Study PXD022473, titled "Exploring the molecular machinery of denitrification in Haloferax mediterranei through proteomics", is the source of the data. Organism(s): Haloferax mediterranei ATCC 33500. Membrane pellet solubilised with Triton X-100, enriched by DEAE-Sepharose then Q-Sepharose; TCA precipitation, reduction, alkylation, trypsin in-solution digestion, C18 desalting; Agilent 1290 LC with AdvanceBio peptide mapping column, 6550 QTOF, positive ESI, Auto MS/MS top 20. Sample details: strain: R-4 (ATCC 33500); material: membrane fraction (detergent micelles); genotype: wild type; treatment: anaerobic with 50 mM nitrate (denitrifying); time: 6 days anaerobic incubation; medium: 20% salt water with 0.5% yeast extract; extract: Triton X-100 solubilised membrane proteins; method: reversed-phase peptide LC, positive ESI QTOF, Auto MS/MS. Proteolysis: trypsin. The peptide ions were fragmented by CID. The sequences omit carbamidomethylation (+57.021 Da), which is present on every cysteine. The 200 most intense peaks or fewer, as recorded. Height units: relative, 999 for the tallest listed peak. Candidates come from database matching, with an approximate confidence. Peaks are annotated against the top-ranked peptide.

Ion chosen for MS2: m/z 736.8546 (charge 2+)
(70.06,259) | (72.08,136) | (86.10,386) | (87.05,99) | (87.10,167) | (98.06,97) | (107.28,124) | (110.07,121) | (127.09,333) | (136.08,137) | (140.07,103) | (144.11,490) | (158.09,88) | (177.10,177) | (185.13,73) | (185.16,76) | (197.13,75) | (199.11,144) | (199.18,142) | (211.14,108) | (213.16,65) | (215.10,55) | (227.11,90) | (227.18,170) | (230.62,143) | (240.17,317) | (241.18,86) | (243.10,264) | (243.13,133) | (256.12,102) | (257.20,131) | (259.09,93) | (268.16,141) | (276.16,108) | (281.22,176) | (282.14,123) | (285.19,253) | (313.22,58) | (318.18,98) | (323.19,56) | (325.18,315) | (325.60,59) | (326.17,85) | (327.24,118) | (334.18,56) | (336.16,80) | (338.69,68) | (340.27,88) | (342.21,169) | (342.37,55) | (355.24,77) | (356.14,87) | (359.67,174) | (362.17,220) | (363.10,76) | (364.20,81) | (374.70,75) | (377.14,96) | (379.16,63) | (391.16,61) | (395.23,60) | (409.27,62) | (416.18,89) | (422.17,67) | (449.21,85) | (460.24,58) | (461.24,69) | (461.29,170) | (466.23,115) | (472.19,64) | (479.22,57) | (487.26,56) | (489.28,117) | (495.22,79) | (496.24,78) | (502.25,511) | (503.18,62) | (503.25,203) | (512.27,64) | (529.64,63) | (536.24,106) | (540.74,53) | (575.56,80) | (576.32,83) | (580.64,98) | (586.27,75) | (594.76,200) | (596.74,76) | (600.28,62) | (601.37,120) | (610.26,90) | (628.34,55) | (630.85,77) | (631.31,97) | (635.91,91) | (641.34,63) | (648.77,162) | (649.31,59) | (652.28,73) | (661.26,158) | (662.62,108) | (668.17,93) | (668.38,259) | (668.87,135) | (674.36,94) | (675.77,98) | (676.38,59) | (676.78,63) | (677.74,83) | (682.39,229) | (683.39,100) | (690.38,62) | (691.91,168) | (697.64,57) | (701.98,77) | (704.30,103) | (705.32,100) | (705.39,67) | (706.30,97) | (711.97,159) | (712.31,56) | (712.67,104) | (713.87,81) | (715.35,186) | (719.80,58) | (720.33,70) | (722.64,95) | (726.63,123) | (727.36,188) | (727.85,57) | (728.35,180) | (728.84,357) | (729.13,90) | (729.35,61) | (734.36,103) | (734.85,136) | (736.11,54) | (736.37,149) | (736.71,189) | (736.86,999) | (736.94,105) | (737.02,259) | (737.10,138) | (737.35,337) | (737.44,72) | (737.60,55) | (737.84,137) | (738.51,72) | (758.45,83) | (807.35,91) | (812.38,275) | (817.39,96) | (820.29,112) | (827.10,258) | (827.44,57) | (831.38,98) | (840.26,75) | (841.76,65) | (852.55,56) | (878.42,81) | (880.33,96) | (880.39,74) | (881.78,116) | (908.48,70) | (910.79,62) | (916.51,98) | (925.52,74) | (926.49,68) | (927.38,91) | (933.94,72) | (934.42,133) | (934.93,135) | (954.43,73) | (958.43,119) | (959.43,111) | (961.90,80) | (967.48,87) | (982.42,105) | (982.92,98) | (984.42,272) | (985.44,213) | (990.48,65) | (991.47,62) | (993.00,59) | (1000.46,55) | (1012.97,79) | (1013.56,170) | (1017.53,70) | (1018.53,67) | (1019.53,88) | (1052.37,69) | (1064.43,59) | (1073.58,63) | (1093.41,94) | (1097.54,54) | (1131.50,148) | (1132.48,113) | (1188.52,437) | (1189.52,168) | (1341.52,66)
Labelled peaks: 276.16 is y2 +EK; 502.25 is y4 +PE; 649.31 is y5 +F; 812.38 is y6 +Y; 984.42 is y8 +GD; 1131.50 is y9 +F; 1188.52 is y10 +G; 594.76 is y10++; 285.19 is b2 +K[Carbamyl]L; 342.21 is b3 +G; 489.28 is b4 +F; 631.31 is y5-H2O; 268.16 is b2-NH3; 325.18 is b3-NH3; 807.35 is b7-NH3; 954.43 is b8-NH3; 144.11 is a1; 257.20 is a2; 461.29 is a4; 727.85 is precursor-H2O++; 728.35 is precursor-NH3++; 736.86 is precursor++; 377.14 is int. GFGD; 70.06 is imm(P); 86.10 is imm(L/I); 136.08 is imm(Y); 503.25 is y4 iso1; 1189.52 is y10 iso1
Hits: {"K[Carbamyl]LGFGDYFPEEK": "90%"}
PTMs: carbamylation on K1 | Molecular formula: C69H97N15O21 | Monoisotopic mass: 1471.6983 Da | Precursor error: -2.5 ppm | Matched intensity: 27% | Bonds covered: 7 of 11 | From protein: Dimethyl sulfoxide reductase (dmsA, I3R6N6) | Precursor neutral mass: 1471.695 Da | Residues whose order the peaks leave open: K1-L2, G5-D6, P9-E10, E11-K12